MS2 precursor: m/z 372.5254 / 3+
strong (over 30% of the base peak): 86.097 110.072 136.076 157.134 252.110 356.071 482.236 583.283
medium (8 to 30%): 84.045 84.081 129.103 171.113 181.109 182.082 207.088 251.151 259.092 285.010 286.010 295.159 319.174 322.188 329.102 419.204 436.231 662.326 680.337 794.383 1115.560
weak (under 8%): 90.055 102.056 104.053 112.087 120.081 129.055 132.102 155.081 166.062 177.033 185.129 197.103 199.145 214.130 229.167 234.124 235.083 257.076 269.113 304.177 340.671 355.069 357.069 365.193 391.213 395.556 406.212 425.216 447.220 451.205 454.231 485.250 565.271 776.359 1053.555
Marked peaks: y1 +Y 182.082, y2 +S 269.113, y3 +R 425.216, y4 +G 482.236, y5 +T 583.283, y6 +P 680.337, y6^2+ 340.671, y7 +N 794.383, b2 +AI 185.129, b3 +H 322.188, b4 +N 436.231, y5-18 565.271, y6-18 662.326, y7-18 776.359, b3-18 304.177, b4-17 419.204, a2 157.134, precursor 1115.560, int. GR 214.130, int. IH 251.151, int. HN 252.110, int. IHN 365.193, immonium L/I 86.097, immonium H 110.072, immonium R-17 112.087, immonium Y 136.076
Proposed sequence: AIHNPTGRSY
Confidence in the match: confident, 99%
Precursor error: +2.2 ppm
Intensity explained: 62%
Bonds covered: 8 of 9
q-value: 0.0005
Protein match: Protein arginine N-methyltransferase 5 (PRMT5, O14744)
Location: 624-633
Precursor neutral mass: 1114.554 Da

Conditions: Source species: Homo sapiens. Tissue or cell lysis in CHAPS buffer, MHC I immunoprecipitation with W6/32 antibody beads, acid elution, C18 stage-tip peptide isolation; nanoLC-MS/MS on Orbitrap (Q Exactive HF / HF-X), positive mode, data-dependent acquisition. Conditions of this sample: extract: MHC class I immunoprecipitated peptides. Protease digestion: not performed.